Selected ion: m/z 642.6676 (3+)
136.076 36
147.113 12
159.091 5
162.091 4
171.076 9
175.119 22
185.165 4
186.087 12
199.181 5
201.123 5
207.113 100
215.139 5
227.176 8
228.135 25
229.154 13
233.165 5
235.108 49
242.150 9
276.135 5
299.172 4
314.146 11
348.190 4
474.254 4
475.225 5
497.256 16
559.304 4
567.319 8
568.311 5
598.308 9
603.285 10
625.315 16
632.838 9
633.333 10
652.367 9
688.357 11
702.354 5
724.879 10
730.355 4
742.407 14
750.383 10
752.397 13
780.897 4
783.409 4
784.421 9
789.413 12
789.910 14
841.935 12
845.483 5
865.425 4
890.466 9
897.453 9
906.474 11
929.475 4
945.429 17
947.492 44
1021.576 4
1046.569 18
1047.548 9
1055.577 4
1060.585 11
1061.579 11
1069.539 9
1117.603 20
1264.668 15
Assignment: SFIGQQFAVGSHVYSVAK as its M+1 isotope
Certainty: 0.85
Modified residues: none
Formula: C89H133N23O25
Bond coverage: 9 of 17
Protein match: Phosphoglucomutase-like protein 5 (PGM5, Q15124)
Position in protein: 458-475
Species: Homo sapiens
Neutral mass: 1924.981 Da (M+1 peak)
Order not shown by the fragments: S1-F2, G4-Q6, S11-V13, Y14-A17
Ion assignments:
136.076 immonium Y
147.113 y1
186.087 internal-GQ
201.123 y2-NH3
207.113 a2
228.135 internal-AVG
235.108 b2
276.135 internal-QF
299.172 internal-IGQ
314.146 internal-GQQ
348.190 b3
474.254 y9^2
559.304 y11^2
567.319 y5
632.838 y12^2
688.357 y13-NH3^2
752.397 y14-NH3^2
780.897 y15-NH3^2
789.413 y15^2
789.910 y15^2 iso1
890.466 y8
929.475 y9-H2O
947.492 y9
1046.569 y10
1117.603 y11
1264.668 y12

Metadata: This sample is of Homo sapiens origin. The sample: material: lung tissue; clinical group: adjacent non-malignant lung tissue; method: nanoLC-MS/MS, Q Exactive Plus, data-dependent, label-free. Digestion protease: trypsin. Fragmentation method: HCD.